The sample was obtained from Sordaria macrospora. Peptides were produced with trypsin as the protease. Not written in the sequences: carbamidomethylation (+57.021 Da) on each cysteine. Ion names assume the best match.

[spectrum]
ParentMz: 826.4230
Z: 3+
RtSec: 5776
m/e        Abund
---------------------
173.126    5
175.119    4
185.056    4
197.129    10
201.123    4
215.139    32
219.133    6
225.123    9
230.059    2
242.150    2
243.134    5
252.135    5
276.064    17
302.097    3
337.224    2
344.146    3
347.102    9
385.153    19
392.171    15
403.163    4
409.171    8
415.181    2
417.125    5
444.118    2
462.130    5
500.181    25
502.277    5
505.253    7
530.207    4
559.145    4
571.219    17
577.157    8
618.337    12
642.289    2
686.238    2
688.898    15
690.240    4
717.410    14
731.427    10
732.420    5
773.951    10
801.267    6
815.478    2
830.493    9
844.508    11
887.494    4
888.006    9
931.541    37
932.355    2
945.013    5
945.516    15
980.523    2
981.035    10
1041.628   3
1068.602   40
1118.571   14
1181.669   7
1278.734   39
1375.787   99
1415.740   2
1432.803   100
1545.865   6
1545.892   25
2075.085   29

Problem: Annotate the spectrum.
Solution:
m/z 175.119: y1 +R
m/z 392.171: y3 +GC
m/z 505.253: y4 +L
m/z 618.337: y5 +L
m/z 731.427: y6 +I
m/z 844.508: y7 +L
m/z 931.541: y8 +S
m/z 1068.602: y9 +H
m/z 1181.669: y10 +L
m/z 1278.734: y11 +P
m/z 1375.787: y12 +P
m/z 1432.803: y13 +G
m/z 1545.892: y14 +L
m/z 887.494: y16²⁺ +DL
m/z 945.013: y17²⁺ +D
m/z 980.523: y18²⁺ +A
m/z 2075.085: y19 +D
m/z 243.134: b2 +EL
m/z 403.163: b3 +C
m/z 932.355: b8
m/z 225.123: b2-H2O
m/z 385.153: b3-H2O
m/z 500.181: b4-H2O
m/z 571.219: b5-H2O
m/z 686.238: b6-H2O
m/z 801.267: b7-H2O
m/z 215.139: a2
m/z 173.126: internal SL-CO
m/z 201.123: internal SL
m/z 252.135: internal GPP
m/z 276.064: internal CD
m/z 302.097: internal DAD
m/z 344.146: internal DDL
m/z 347.102: internal CDA
m/z 415.181: internal ADDL
m/z 417.125: internal DADD
m/z 462.130: internal CDAD

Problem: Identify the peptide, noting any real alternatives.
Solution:
- ELCDADDLLGPPLHSLILLGCR	99%

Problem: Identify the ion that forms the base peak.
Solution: That peak, m/z 1432.803, is y13: the last 13 residues (GPPLHSLILLGCR), charge 1+.

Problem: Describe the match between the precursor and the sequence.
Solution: That is an error of +0.7 ppm, since the calculated m/z is 826.4224.

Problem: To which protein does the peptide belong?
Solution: Diphthine methyl ester synthase (SMACR_00801, A0A8S8ZV38), residues 235 to 256.

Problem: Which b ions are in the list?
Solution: b2, b3 and b8.